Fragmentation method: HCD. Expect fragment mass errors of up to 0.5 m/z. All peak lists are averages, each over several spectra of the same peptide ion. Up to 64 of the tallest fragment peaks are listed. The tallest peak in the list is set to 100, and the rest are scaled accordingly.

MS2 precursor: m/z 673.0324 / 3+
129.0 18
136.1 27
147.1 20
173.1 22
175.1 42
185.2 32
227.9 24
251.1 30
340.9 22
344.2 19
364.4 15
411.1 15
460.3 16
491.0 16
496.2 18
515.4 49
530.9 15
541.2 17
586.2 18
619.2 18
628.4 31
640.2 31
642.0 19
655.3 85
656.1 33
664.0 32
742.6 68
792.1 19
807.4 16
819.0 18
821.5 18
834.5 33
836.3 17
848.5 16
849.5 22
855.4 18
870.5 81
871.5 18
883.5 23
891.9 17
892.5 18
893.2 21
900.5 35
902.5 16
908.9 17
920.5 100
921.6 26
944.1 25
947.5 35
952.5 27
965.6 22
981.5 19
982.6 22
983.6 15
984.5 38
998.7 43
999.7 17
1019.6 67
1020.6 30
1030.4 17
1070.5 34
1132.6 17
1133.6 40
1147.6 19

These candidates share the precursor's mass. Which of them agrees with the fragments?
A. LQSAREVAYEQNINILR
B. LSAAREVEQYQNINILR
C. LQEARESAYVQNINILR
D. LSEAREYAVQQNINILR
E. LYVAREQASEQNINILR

Option D, LSEAREYAVQQNINILR.

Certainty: 0.99
Peak identities: y1 (175.1), y4 (515.4), y5 (628.4), y6 (742.6), y7 (870.5), y8 (998.7), y15²⁺ (908.9), y16²⁺ (952.5), b7 (849.5), b8 (920.5), b9 (1019.6), b10 (1147.6), y8-NH3 (981.5), a2 (173.1), a7 (821.5), Imm-Y (136.1), y7 M+1 (871.5), b8 M+1 (921.6), y8 M+1 (999.7), b9 M+1 (1020.6)